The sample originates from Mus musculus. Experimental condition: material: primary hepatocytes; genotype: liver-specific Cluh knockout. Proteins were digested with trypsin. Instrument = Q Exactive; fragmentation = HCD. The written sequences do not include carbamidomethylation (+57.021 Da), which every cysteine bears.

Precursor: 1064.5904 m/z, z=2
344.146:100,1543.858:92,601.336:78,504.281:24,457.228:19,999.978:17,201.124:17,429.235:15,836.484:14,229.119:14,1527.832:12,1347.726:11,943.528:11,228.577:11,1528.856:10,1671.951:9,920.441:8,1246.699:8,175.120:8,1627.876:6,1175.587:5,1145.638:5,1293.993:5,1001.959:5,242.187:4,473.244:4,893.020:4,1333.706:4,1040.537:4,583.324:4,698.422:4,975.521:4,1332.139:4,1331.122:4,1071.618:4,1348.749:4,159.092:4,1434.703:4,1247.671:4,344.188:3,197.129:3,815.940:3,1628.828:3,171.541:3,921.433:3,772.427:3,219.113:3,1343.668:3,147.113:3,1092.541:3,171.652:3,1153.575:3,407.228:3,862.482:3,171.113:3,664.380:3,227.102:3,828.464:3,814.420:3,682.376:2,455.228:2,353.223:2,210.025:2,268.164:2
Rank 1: DLDIKPVTTGLFNLPPPYK
Confidence: very strong, 99%
Mods: none
Chemical formula: C101H158N22O28
Precursor error: +2.2 ppm
Explained intensity: 72%
Backbone bonds with an ion: 14 of 18
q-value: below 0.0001
Source protein: Cytochrome P450 2C44 (Cyp2c23, E9Q5K4)
Location: 470-488
Species: Mus musculus
Order not shown by the fragments: D1-L2, G10-L11, N13-L14, P17-Y18
Interpreted peaks:
| m/z | ion |
|---|---|
| 147.113 | y(1) |
| 407.228 | y(3) |
| 504.281 | y(4) |
| 601.336 | y(5) |
| 828.464 | y(7) |
| 975.521 | y(8) |
| 1145.638 | y(10) |
| 1246.699 | y(11) |
| 1347.726 | y(12) |
| 1543.858 | y(14) |
| 772.427 | y(14)++ |
| 1671.951 | y(15) |
| 836.484 | y(15)++ |
| 893.020 | y(16)++ |
| 229.119 | b(2) |
| 344.146 | b(3) |
| 457.228 | b(4) |
| 682.376 | b(6) |
| 1527.832 | b(14) |
| 201.124 | a(2) |
| 429.235 | a(4) |
| 171.113 | int GL |
| 197.129 | int PV |
| 242.187 | int IK |
| 455.228 | int PPPY |